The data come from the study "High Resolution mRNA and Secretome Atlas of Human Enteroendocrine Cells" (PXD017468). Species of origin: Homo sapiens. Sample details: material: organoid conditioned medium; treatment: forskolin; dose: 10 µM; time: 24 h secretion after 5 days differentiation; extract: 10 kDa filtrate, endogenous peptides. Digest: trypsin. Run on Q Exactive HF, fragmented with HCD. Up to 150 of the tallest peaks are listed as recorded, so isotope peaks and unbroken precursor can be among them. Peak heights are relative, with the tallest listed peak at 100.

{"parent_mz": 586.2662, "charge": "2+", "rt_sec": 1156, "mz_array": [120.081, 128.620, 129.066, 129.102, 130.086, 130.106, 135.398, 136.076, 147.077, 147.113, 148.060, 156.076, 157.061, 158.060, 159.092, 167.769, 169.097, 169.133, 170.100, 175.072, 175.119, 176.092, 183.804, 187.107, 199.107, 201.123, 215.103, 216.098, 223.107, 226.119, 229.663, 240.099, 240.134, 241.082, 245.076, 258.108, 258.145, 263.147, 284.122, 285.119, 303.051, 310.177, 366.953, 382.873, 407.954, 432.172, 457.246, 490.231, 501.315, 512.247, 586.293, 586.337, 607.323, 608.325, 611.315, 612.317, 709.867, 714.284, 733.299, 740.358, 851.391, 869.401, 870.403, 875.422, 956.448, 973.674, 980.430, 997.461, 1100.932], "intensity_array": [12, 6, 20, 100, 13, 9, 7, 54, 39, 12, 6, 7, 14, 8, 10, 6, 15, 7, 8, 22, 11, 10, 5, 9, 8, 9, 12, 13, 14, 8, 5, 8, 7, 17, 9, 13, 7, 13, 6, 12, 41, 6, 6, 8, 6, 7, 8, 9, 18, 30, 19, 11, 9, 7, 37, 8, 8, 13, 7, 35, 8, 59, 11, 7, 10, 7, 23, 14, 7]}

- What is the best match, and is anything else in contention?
  1. SSQEEVRSYS (secure, 99%)

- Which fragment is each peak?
  869.401 → y7
136.076 → imm Y
147.077 → a2
611.315 → y5
740.358 → y6
512.247 → y4
980.430 → y8-NH3
175.072 → b2
997.461 → y8
157.061 → b2-H2O
285.119 → b3-H2O
870.403 → y7 isotope
490.231 → y8-H2O^2
612.317 → y5 isotope
851.391 → y7-H2O
432.172 → b4

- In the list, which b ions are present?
  b2 and b4.

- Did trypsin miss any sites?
  1 skipped, after R7.